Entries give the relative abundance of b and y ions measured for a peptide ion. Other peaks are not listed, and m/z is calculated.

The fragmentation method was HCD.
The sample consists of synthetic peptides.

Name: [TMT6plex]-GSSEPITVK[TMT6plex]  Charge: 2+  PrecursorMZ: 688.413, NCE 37
287.192|14 (b1)
374.224|13 (b2)
376.276|100 (y1)
461.256|21 (b3)
475.344|21 (y2)
576.392|37 (y3)
590.298|77 (b4)
687.351|11 (b5)
786.529|59 (y5)
800.435|20 (b6)
901.483|22 (b7)
1000.551|18 (b8)
1089.635|5 (y8)

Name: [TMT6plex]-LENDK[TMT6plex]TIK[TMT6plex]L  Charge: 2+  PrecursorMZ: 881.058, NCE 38
343.254|46 (b1)
472.297|41 (b2)
489.360|61 (y2)
530.878|94 (y5(2+))
580.340|13 (b6(2+))
586.340|13 (b3)
588.392|11 (y6(2+))
602.444|29 (y3)
636.882|12 (b7(2+))
645.413|31 (y7(2+))
701.367|100 (b4)
703.492|27 (y4)
709.935|19 (y8(2+))
815.511|67 (b8(2+))
1058.625|24 (b5)
1060.749|65 (y5)
1159.672|42 (b6)
1175.776|11 (y6)
1289.819|24 (y7)
1418.862|20 (y8)

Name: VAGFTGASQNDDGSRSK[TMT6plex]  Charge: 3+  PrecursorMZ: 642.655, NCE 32
171.113|38 (b2)
228.134|41 (b3)
376.276|21 (y1)
382.235|79 (y5(2+))
439.748|39 (y6(2+))
463.308|14 (y2)
497.262|9 (y7(2+))
554.283|15 (y8(2+))
618.312|16 (y9(2+))
661.829|62 (y10(2+))
697.347|28 (y11(2+))
725.858|100 (y12(2+))
763.462|14 (y5)
776.382|89 (y13(2+))
849.916|10 (y14(2+))
878.427|31 (y15(2+))
913.945|11 (y16(2+))
1107.559|6 (y8)
1322.650|3 (y10)

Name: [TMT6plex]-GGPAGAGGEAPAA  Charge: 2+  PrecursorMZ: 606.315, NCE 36
161.092|8 (y2)
258.145|100 (y3)
287.192|1 (b1)
329.182|8 (y4)
344.213|4 (b2)
512.303|12 (b4)
569.324|19 (b5)
640.362|26 (b6)
697.383|13 (b7)
754.405|22 (b8)
883.447|81 (b9)
954.484|58 (b10)

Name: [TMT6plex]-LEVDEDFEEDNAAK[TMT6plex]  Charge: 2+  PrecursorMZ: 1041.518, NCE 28
343.254|42 (b1)
376.276|70 (y1)
447.313|38 (y2)
472.297|61 (b2)
518.350|18 (y3)
571.365|33 (b3)
632.393|100 (y4)
686.392|82 (b4)
747.420|18 (y5)
815.435|16 (b5)
876.462|15 (y6)
930.462|53 (b6)
1005.505|10 (y7)
1077.530|7 (b7)
1152.573|32 (y8)
1206.573|9 (b8)
1267.600|7 (y9)
1335.615|4 (b9)
1396.643|12 (y10)
1450.642|10 (b10)
1511.670|4 (y11)
1610.738|1 (y12)

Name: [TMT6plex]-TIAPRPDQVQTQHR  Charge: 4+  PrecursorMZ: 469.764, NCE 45
156.593|2 (y2(2+))
175.119|31 (y1)
312.178|11 (y2)
331.218|17 (b1)
384.750|11 (b5(2+))
422.222|2 (y10(3+))
433.276|2 (b6(2+))
440.236|8 (y3)
444.302|24 (b2)
490.790|100 (b7(2+))
515.339|20 (b3)
541.284|15 (y4)
554.819|16 (b8(2+))
669.343|6 (y5)
980.573|1 (b7)